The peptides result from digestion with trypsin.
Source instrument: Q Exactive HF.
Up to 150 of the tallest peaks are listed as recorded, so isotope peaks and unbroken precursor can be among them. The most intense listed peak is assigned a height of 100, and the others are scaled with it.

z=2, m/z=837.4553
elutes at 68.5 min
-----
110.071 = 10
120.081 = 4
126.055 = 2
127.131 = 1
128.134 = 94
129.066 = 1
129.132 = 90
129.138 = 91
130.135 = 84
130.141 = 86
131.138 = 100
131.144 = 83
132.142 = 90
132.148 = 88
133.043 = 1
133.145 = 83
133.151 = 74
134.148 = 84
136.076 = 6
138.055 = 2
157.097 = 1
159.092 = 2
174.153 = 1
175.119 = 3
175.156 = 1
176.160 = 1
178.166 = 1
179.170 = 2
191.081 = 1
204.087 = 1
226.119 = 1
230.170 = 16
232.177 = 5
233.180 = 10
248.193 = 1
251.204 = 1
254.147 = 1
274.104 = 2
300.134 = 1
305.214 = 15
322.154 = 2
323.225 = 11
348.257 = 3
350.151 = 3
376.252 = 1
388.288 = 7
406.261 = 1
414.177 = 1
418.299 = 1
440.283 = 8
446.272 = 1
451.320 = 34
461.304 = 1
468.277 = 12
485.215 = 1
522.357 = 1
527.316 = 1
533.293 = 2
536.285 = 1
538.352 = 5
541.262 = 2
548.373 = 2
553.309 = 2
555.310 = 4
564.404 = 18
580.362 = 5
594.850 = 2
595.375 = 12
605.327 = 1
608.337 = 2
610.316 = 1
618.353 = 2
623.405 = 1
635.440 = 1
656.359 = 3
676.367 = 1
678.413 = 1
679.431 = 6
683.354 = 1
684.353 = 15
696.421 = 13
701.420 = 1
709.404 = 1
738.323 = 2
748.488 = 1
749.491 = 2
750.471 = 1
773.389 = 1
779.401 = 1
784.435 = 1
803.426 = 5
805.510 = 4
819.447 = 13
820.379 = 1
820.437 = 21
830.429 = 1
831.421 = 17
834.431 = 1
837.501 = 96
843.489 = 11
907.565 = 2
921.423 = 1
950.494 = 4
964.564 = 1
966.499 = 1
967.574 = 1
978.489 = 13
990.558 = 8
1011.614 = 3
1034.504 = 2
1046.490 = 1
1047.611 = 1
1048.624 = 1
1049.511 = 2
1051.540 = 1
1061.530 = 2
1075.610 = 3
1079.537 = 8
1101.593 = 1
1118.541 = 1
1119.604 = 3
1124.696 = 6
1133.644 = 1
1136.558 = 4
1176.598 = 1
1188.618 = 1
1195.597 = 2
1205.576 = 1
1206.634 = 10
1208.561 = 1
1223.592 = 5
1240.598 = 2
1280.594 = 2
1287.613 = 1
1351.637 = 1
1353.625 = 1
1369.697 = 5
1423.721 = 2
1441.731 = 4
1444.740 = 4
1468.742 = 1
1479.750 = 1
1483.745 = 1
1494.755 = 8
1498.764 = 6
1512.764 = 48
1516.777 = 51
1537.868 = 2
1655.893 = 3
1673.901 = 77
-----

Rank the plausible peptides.
(+304.21)-YSEFFTGSK(+304.21) (99%)

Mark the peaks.
131.138 → reporter
128.134 → reporter
129.138 → reporter
132.142 → reporter
129.132 → reporter
132.148 → reporter
130.141 → reporter
130.135 → reporter
134.148 → reporter
131.144 → reporter
133.145 → reporter
1673.901 → precursor
133.151 → reporter
451.320 → y1
831.421 → b4
684.353 → b3
305.214 → cleaved tag
978.489 → b5
696.421 → y4
595.375 → y3
468.277 → b1
843.489 → y5
1206.634 → y8
990.558 → y6
1079.537 → b6
440.283 → a1
136.076 → Imm-Y
538.352 → y2
803.426 → a4
1223.592 → b8
555.310 → b2
1136.558 → b7
120.081 → Imm-F
950.494 → a5
1119.604 → y7
656.359 → a3
1061.530 → b6-H2O
1195.597 → a8
1051.540 → a6
1118.541 → b7-H2O
1205.576 → b8-H2O
527.316 → a2
127.131 → reporter
678.413 → y4-H2O
1101.593 → y7-H2O
1188.618 → y8-H2O

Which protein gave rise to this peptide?
45 kDa calcium-binding protein (Sdf4, Q91ZS3), residues 341 to 349.

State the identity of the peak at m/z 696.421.
The peak at m/z 696.421 comes from y4, that is, the last 4 residues (TGSK), charge 1+.

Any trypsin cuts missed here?
None.

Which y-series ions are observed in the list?
y1, y2, y3, y4, y5, y6, y7 and y8.